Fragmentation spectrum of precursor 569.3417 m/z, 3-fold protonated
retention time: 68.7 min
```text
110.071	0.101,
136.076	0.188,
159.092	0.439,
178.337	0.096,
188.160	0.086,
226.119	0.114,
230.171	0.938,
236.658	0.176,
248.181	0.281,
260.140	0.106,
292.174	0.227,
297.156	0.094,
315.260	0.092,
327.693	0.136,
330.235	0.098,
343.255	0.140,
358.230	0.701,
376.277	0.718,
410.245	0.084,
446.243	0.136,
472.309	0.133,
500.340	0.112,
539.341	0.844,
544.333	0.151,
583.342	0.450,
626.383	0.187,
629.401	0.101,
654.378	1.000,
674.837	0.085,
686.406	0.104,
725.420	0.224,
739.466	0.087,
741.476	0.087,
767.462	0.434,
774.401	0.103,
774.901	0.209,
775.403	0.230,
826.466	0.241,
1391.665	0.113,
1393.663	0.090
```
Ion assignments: 376.277 y1 +K(tmt) | 539.341 y2 +Y | 725.420 y3 +W | 826.466 y4 +T | 358.230 b1 +(tmt)-Q | 583.342 b3 +PQ | 654.378 b4 +A | 767.462 b5 +I | 330.235 a1 | 626.383 a4 | 739.466 a5 | 226.119 PQ internal | 297.156 PQA internal | 136.076 imm Y | 159.092 imm W | 230.171 whole tag
Leading candidate: (tmt)-QPQAIITWYK(tmt)
Confidence: high, 99%
Mods: a TMT 6/10/11-plex tag on the N-terminus and a TMT 6/10/11-plex tag on K10 | Calculated monoisotopic mass: 1704.9969 Da | Error: +3.7 ppm | Explained intensity: 68% | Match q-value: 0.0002 | Protein: Basement membrane-specific heparan sulfate proteoglycan core protein (HSPG2, P98160) | Location: 2656-2665 | Organism: Homo sapiens | Precursor neutral mass: 1705.003 Da | Residues the ladder does not order: P2-Q3

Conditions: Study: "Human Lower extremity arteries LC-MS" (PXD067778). The sample is from Homo sapiens. The study screens proteins in lower extremity arteries from patients with type 2 diabetes and from non-diabetic controls to find therapeutic targets for diabetic vascular complications. Three diabetic and three control artery samples, obtained at amputation, were labelled with a 6-plex TMT and measured together in repeated injections. Experimental condition: material: lower extremity artery. Digestion enzyme: trypsin. MS2 spectra: HCD, acquired on TripleTOF 5600.